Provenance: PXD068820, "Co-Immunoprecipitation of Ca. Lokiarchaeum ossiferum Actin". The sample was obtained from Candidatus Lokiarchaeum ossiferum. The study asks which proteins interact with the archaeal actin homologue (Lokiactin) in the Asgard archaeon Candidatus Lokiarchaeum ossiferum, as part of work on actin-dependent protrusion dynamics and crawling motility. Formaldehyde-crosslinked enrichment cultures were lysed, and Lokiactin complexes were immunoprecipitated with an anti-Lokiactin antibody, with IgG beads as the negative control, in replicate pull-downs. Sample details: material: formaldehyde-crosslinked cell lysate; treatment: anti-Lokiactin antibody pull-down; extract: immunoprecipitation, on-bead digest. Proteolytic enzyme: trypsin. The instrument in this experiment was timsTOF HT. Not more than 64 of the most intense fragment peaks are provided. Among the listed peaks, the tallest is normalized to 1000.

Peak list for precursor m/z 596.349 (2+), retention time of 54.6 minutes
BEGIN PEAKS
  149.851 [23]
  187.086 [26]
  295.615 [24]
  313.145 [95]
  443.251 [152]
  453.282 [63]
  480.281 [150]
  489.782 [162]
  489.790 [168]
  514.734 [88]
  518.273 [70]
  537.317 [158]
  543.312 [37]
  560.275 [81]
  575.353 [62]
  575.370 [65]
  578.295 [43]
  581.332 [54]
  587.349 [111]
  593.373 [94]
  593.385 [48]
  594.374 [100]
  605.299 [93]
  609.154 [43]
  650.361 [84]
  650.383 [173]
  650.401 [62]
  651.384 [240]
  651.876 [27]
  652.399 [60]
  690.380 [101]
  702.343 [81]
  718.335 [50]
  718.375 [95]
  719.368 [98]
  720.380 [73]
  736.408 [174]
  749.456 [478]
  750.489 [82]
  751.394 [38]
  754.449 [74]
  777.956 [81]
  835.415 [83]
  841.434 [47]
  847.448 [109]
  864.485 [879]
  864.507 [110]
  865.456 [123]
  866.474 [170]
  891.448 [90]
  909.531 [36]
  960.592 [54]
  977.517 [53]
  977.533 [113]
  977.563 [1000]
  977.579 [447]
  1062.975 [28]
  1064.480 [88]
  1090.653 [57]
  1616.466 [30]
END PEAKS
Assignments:
480.28,y4
593.37,y5
650.38,y6
749.46,y7
864.49,y8
977.56,y9
1090.65,y10
443.25,b4
847.45,y8-NH3
537.32,y10-NH3++
581.33,b6-H2O
587.35,precursor-H2O++
Interpretation: TLIDVGLGYIK
ID confidence: very strong
Mods: none
Molecular formula: C56H94N12O16
Matched intensity: 45%
Protein: UvrABC system protein A (NEF87_001183, A0ABY6HNL4)
Position in protein: 825-835
Taxon: Candidatus Lokiarchaeum
Measured neutral mass: 1190.683 Da
Stretches of unproven order: G8-K11